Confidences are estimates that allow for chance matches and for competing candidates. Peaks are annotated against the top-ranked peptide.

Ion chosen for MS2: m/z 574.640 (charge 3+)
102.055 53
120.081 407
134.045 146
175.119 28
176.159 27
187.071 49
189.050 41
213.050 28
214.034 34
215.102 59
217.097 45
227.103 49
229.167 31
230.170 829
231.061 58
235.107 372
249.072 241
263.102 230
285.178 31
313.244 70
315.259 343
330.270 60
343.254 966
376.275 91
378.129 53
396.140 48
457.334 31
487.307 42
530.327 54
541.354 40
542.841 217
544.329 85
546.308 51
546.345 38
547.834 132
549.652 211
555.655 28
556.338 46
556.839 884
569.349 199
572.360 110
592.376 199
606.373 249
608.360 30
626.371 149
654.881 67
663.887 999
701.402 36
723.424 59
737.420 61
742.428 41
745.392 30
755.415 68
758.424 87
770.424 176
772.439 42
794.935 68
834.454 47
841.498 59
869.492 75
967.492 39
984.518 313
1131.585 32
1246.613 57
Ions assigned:
mz,ion
134.05,y_1+ +D
249.07,y_2+ +D
396.14,y_3+ +F
967.49,y_6+ +K[TMT6plex]VD
343.25,b_1+ +[TMT6plex]-I
569.35,b_3+ +PE
626.37,b_4+ +G
755.42,b_5+ +E
556.84,b_6++ +K[TMT6plex]
606.37,b_7++ +V
663.89,b_8++ +D
737.42,b_9++ +F
794.94,b_10++ +D
231.06,y_2-H2O+
378.13,y_3-H2O+
608.36,b_4-H2O+
547.83,b_6-H2O++
654.88,b_8-H2O++
315.26,a_1+
541.35,a_3+
187.07,int. EG
215.10,int. VD
227.10,int. PE
235.11,int. DF-CO
263.10,int. DF
457.33,int. K[TMT6plex]V
487.31,int. EK[TMT6plex]
544.33,int. GEK[TMT6plex]
572.36,int. K[TMT6plex]VD
701.40,int. EK[TMT6plex]VD
770.42,int. PEGEK[TMT6plex]
869.49,int. PEGEK[TMT6plex]V
102.06,immonium E
120.08,immonium F
230.17,cleaved tag
Call: [TMT6plex]-IPEGEK[TMT6plex]VDFDD
Confidence: 99%
Formula: C71[13C]8H122N14[15N]2O26; Share of listed intensity explained: 78%; Backbone bonds with an ion: 9 of 10; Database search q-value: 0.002; Protein match: Troponin T, fast skeletal muscle (Tnnt3, Q9QZ47); Protein's organism: Mus musculus; Measured neutral mass: 1720.898 Da; Order not fixed by the main ion series: P2-E3

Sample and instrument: Taxonomy: Mus musculus. Conditions of this sample: strain: C57BL/6J; material: quadriceps muscle; extract: TiO2 phosphopeptide enrichment (acetyl-lysine flow-through); sex: male; mixed groups: young, aged, aged + Corylin, pooled reference. Digestion enzyme: trypsin. Note that the instrument was Orbitrap Fusion Lumos.